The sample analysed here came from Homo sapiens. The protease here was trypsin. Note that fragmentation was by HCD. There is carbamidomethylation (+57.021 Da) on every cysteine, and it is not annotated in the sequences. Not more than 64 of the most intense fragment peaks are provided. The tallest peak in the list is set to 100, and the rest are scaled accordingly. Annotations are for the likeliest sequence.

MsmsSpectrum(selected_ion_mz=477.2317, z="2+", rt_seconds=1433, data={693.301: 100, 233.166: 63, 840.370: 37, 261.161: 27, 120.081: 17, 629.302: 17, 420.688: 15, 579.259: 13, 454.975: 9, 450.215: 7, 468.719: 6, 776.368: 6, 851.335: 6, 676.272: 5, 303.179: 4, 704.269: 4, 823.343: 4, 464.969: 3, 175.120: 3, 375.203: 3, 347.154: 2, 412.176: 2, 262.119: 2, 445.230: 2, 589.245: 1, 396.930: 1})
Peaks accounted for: 175.120 (y1) | 303.179 (y2) | 450.215 (y3) | 579.259 (y4) | 693.301 (y5) | 347.154 (y5(2+)) | 840.370 (y6) | 420.688 (y6(2+)) | 261.161 (b2) | 375.203 (b3) | 629.302 (y5-CH4SO) | 676.272 (y5-NH3) | 776.368 (y6-CH4SO) | 823.343 (y6-NH3) | 412.176 (y6-NH3(2+)) | 233.166 (a2) | 445.230 (p-CH4SO(2+)) | 468.719 (p-NH3(2+)) | 262.119 (FN internal) | 120.081 (F immonium)
Ranking:
1. IFNEM(ox)QR: near certain, 99%
Chemical formula: C40H64N12O13S
Calculated mass: 952.4437 Da
Error: +5.4 ppm
Share of listed intensity explained: 93%
Backbone bonds with an ion: 6 of 6
Protein match: U6 snRNA (guanine-N(2))-methyltransferase THUMPD2 (THUMPD2, Q9BTF0)
Location: 90-96
Order not fixed by the main ion series: none